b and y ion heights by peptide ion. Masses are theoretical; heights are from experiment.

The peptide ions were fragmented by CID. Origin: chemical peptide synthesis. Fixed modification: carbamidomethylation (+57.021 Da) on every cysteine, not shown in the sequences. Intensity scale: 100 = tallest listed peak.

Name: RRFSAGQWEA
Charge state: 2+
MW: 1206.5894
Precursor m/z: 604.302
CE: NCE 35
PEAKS
559.7781: 100 b9 2+; 495.2568: 16 b8 2+; 402.2172: 13 b7 2+; 313.2095: 4 b2;
460.2779: 3 b3; 803.4271: 3 b7; 405.1768: 3 y3; 1051.4956: 3 y9;
533.2354: 3 y4; 675.3685: 2 b6; 895.3945: 2 y8; 338.1879: 2 b6 2+;
547.3099: 2 b4; 989.5064: 1 b8; 748.3260: 1 y7; 618.3470: 1 b5;
590.2569: 1 y5; 309.6772: 1 b5 2+; 219.0975: 1 y2; 661.2940: 1 y6
END

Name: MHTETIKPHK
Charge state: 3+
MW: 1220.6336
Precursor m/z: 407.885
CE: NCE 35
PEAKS
545.8038: 100 y9 2+; 477.2744: 78 y8 2+; 311.7054: 63 y5 2+; 381.2245: 55 y3;
269.1067: 51 b2; 362.2292: 45 y6 2+; 147.1128: 26 y1; 370.1544: 24 b3;
357.1680: 23 b6 2+; 509.3195: 19 y4; 499.1969: 18 b4; 713.3287: 8 b6;
426.7505: 8 y7 2+; 255.1634: 7 y4 2+; 250.1021: 6 b4 2+; 622.4035: 4 y5;
284.1717: 4 y2; 841.4236: 4 b7; 600.2446: 1 b5; 852.4938: 1 y7;
135.0570: 1 b2 2+; 723.4512: 1 y6
END

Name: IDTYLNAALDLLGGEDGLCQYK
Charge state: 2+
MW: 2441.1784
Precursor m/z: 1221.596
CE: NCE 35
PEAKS
1126.4834: 100 y10; 1467.6785: 34 y13; 1069.4619: 31 y9; 1239.5674: 28 y11;
1316.7096: 20 b12; 1203.6256: 20 b11; 1580.7625: 19 y14; 1651.7996: 17 y15;
1352.6515: 16 y12; 883.3978: 14 y7; 1090.5415: 12 b10; 768.3709: 11 y6;
598.2654: 10 y4; 1836.8796: 9 y17; 975.4855: 8 y18 2+; 975.5146: 8 b9;
1373.7311: 8 b13; 1722.8367: 7 y16; 1012.4404: 6 y8; 862.4305: 6 b8;
1674.8221: 5 b16; 1844.9276: 5 b18; 791.3934: 4 b7; 1559.7952: 3 b15;
1057.0172: 2 y19 2+; 711.3494: 2 y5; 1430.7526: 2 b14; 606.3134: 2 b5;
1949.9637: 2 y18; 720.3563: 1 b6; 438.2347: 1 y3; 493.2293: 1 b4;
1107.5410: 1 y20 2+; 918.9435: 1 y17 2+; 1731.8436: 1 b17; 826.4034: 1 y15 2+;
790.8849: 1 y14 2+; 734.3428: 1 y13 2+; 620.2874: 1 y11 2+
END

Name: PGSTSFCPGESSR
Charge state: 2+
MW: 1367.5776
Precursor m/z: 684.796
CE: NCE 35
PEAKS
632.2998: 100 y6; 792.3305: 67 y7; 939.3989: 45 y8; 1026.4309: 34 y9;
349.1830: 16 y3; 1127.4786: 11 y10; 577.2617: 11 b6; 1020.4091: 10 b10;
737.2923: 9 b7; 1214.5106: 9 y11; 1271.5321: 6 y12; 242.1135: 5 b3;
343.1612: 5 b4; 430.1932: 5 b5; 535.2471: 5 y5; 636.2697: 3 y12 2+;
262.1510: 3 y2; 478.2256: 3 y4; 470.2031: 2 y8 2+; 607.7590: 2 y11 2+;
513.7191: 2 y9 2+; 1107.4412: 2 b11; 564.2429: 2 y10 2+; 1194.4731: 1 b12;
834.3451: 1 b8; 891.3665: 1 b9
END

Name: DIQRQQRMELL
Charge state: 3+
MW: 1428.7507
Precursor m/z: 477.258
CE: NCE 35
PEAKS
601.3271: 100 y9 2+; 459.2473: 74 y7 2+; 657.8691: 25 y10 2+; 649.8353: 24 b10 2+;
229.1183: 22 b2; 537.2979: 14 y8 2+; 593.2933: 13 b9 2+; 641.3365: 5 b5;
385.2012: 5 b6 2+; 245.1860: 4 y2; 513.2780: 3 b4; 395.2180: 3 y6 2+;
769.3951: 2 b6; 374.2286: 2 y3; 357.1768: 2 b3; 321.1719: 2 b5 2+;
331.1887: 1 y5 2+; 661.3702: 1 y5; 789.4287: 1 y6; 505.2690: 1 y4;
257.1426: 1 b4 2+; 1056.5367: 1 b8; 925.4962: 1 b7
END

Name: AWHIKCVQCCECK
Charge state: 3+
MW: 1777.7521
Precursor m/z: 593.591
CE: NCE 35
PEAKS
508.2667: 100 b4; 761.3251: 62 y11 2+; 692.7957: 30 y10 2+; 636.2536: 14 y9 2+;
636.3616: 14 b5; 756.2473: 10 y5; 395.1826: 10 b3; 736.8152: 6 b11 2+;
307.1435: 6 y2; 258.1237: 4 b2; 672.2939: 4 b10 2+; 512.2633: 4 b8 2+;
884.3059: 3 y6; 572.2061: 3 y8 2+; 448.2340: 3 b7 2+; 1143.4050: 2 y8;
895.4607: 2 b7; 378.6273: 1 y5 2+; 983.3743: 1 y7; 816.8306: 1 b12 2+;
1023.5193: 1 b8; 398.6998: 1 b6 2+; 1271.5000: 1 y9; 436.1860: 1 y3;
442.6566: 1 y6 2+; 854.3647: 1 y12 2+; 796.3923: 1 b6; 318.6844: 1 b5 2+;
492.1908: 1 y7 2+; 298.6120: 1 y4 2+; 218.5967: 1 y3 2+; 198.0949: 1 b3 2+;
596.2167: 1 y4; 1183.5499: 1 b9; 592.2786: 1 b9 2+; 1384.5840: 1 y10
END